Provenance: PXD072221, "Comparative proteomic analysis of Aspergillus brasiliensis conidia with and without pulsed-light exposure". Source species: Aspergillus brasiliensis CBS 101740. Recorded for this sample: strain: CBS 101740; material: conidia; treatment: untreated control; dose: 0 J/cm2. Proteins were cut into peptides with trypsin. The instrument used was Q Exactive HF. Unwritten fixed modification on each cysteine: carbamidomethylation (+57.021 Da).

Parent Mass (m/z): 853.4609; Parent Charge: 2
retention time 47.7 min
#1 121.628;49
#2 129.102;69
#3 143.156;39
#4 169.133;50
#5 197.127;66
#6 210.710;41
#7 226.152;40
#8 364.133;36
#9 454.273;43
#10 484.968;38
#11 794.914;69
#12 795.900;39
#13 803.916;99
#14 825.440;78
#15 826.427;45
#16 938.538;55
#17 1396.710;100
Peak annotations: 454.27 y4 | 825.44 y7 +IEE | 938.54 y8 +I | 1396.71 y12 | 803.92 y14 2+ +PL | 197.13 b2 +VP | 129.10 y1-H2O | 794.91 y14-H2O 2+ | 169.13 a2
Best hit: VPLTDNQIIEEHLGK (prob. 0.90)
Modifications: none; Formula: C75H124N20O25; Intensity explained: 66%; Backbone bonds with an ion: 6 of 14; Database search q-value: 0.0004; Residues whose order the peaks leave open: T4-Q7, I9-E11, H12-K15